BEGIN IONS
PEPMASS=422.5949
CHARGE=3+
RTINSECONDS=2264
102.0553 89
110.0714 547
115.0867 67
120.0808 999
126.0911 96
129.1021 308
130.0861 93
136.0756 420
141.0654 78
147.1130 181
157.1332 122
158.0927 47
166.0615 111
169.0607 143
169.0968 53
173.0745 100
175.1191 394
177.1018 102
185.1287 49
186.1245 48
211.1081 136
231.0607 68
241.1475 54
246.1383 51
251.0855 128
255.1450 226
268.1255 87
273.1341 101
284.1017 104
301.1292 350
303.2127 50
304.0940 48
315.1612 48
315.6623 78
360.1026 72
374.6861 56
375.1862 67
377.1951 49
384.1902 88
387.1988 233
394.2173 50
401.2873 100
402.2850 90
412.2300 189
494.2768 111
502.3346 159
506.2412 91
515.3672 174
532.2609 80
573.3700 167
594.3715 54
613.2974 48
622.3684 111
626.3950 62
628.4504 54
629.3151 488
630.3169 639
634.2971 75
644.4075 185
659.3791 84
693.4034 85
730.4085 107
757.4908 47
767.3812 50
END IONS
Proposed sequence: GRPTPLAATLLR [0.99]
Modified residues: none | Formula: C56H100N18O15 | Error: +1.0 ppm | Intensity explained: 20% | Measured neutral mass: 1264.763 Da | Residues whose order the peaks leave open: G1-T4
Assigned peaks:
ion	m/z
y1-NH3	158.09
y1	175.12
b5-H2O++	246.14
b5++	255.15
b4-H2O	394.22
y3	401.29
b4	412.23
y4	502.33
y5	573.37
a6	594.37
b6	622.37
y6-H2O	626.40
y6	644.41
b7	693.40
y7	757.49

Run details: organism=Maribacter sp. MAR_2009_72. Conditions of this sample: strain: MAR_2009_72 (DSM 29384); material: cells; medium: HaHa_100V with 0.3 g/L casamino acids; treatment: galactose; dose: 2 g/L; time: harvest at OD600 0.25. Protease for the digest: trypsin. Fragment spectra were generated by HCD and measured on Q Exactive HF.